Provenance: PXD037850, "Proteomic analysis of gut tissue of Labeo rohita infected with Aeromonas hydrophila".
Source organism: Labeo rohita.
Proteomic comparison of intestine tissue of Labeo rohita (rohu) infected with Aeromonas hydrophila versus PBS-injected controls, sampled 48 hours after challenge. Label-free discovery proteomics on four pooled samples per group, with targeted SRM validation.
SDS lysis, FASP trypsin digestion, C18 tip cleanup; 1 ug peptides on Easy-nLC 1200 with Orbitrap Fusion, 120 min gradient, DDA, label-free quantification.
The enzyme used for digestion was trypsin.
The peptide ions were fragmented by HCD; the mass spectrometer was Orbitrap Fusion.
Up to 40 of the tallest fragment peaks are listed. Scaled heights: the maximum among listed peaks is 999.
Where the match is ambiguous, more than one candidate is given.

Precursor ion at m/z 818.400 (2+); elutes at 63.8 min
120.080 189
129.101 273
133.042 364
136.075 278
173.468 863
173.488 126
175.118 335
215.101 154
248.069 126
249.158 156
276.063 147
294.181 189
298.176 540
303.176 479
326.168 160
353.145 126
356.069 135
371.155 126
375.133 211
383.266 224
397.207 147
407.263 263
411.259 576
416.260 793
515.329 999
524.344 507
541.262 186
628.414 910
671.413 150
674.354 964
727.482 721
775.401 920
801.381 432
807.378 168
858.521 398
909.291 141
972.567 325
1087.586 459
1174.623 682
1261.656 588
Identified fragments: 175.118 -> y1 | 303.176 -> y2 | 416.260 -> y3 | 515.329 -> y4 | 628.414 -> y5 | 727.482 -> y6 | 858.521 -> y7 | 972.567 -> y8 | 1087.586 -> y9 | 1174.623 -> y10 | 1261.656 -> y11 | 215.101 -> b2 | 375.133 -> b3 | 248.069 -> internal-C[+57.0215]S | 276.063 -> internal-DC[+57.0215] | 133.042 -> Imm-C(cam)
Rank 1: VDC[+57.0215]SSDNMVIVIQR
Assignment confidence: firm, 99%
Modified residues: carbamidomethylation on C3
Molecular formula: C66H114N20O24S2
Calculated monoisotopic mass: 1634.7756 Da
Bonds covered: 12 of 13
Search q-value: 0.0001
Measured neutral mass: 1634.785 Da
Residues whose order the peaks leave open: V1-D2